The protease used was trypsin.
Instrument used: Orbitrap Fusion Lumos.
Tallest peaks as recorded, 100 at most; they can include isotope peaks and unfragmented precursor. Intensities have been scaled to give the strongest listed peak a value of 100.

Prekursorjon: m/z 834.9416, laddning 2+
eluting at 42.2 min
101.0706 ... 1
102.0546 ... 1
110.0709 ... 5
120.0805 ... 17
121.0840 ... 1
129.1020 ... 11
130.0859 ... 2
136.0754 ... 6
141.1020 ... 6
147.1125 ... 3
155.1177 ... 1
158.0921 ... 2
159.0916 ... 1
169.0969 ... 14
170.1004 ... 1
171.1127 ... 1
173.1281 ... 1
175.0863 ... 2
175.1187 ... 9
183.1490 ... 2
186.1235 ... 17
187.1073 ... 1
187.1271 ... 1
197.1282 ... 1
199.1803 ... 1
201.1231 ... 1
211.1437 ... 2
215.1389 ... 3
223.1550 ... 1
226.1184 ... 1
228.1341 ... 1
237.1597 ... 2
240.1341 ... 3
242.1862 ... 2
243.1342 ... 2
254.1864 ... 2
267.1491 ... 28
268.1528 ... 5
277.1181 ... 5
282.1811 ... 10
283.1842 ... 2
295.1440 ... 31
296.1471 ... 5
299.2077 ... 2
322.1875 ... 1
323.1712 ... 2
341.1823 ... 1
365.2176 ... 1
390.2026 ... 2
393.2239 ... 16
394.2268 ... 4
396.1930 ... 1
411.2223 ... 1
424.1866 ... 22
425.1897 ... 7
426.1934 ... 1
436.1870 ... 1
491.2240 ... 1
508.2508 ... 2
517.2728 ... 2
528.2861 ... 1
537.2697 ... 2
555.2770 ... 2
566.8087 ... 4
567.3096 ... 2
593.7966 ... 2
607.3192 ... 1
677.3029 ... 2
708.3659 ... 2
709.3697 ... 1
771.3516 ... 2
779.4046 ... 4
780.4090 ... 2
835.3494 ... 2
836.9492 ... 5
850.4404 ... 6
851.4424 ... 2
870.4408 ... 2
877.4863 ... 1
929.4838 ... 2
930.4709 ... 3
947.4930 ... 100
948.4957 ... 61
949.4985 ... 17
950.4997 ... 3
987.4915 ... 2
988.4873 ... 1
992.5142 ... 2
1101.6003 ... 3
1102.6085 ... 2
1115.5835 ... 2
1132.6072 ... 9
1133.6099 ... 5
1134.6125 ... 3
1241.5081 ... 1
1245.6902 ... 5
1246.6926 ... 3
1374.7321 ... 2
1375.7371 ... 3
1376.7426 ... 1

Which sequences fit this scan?
FFELK(+57.02)PAATVDAFR
Confidence: 90%

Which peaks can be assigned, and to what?
175.1187 y1, 322.1875 y2, 393.2239 y3, 508.2508 y4, 607.3192 y5, 708.3659 y6, 779.4046 y7, 390.2026 y7++, 850.4404 y8, 947.4930 y9, 1132.6072 y10, 566.8087 y10++, 1245.6902 y11, 1374.7321 y12, 295.1440 b2, 424.1866 b3, 537.2697 b4, 158.0921 y1-NH3, 491.2240 y4-NH3, 929.4838 y9-H2O, 930.4709 y9-NH3, 1115.5835 y10-NH3, 267.1491 a2, 396.1930 a3, 141.1020 int. PA-CO, 169.0969 int. PA, 173.1281 int. TV-CO, 201.1231 int. TV, 215.1389 int. EL-CO, 240.1341 int. PAA, 243.1342 int. EL, 277.1181 int. FE, 299.2077 int. LK(+57.02), 341.1823 int. PAAT, 555.2770 int. PAATVD, 102.0546 imm. E, 120.0805 imm. F, 121.0840 imm. F iso1, 170.1004 int. PA iso1, 268.1528 a2 iso1, 296.1471 b2 iso1, 394.2268 y3 iso1, 425.1897 b3 iso1, 426.1934 b3 iso2, 567.3096 y10++ iso1, 709.3697 y6 iso1, 780.4090 y7 iso1, 851.4424 y8 iso1, 948.4957 y9 iso1, 949.4985 y9 iso2, 950.4997 y9 iso3, 1133.6099 y10 iso1, 1134.6125 y10 iso2, 1246.6926 y11 iso1, 1375.7371 y12 iso1, 1376.7426 y12 iso2